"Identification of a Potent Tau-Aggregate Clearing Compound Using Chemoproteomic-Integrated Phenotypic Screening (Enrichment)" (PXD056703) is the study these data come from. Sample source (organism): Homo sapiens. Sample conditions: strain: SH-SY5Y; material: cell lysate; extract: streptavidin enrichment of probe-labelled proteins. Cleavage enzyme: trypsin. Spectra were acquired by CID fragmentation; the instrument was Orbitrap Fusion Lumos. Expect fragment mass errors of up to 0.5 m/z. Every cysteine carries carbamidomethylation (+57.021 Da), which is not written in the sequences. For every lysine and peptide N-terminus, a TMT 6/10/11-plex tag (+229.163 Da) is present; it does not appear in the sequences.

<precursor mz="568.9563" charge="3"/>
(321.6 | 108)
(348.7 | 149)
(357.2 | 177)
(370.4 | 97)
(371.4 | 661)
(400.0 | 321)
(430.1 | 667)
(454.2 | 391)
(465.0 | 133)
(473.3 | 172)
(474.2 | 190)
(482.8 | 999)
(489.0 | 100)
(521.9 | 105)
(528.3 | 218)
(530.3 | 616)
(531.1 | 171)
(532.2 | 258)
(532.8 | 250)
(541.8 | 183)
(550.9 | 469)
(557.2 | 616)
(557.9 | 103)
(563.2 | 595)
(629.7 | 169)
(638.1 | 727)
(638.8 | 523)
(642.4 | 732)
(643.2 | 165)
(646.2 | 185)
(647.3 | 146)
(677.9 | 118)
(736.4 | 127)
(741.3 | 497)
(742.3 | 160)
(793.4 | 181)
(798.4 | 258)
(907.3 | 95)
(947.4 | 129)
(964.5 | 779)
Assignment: AVQNVGNM(ox)DTPASR (prob. 99%)
Share of listed intensity explained: 63%; Residues whose order the peaks leave open: A1-Q3, D9-T10, P11-R14
Explained peaks: b2 or b6 2+ (400.0), y4 (430.1), y8 2+ (454.2), y9 2+ (482.8), b3 (528.3), b8 2+ (530.3), y10 2+ (532.2), parent-H2O 3+ (563.2), b10 2+ (638.1), b4 (642.4), b4 13C (643.2), y6 (646.2), b11-H2O 2+ (677.9), b5 (741.3), b5 13C (742.3), y7 (793.4), b6 (798.4), y8 (907.3), y9 (964.5)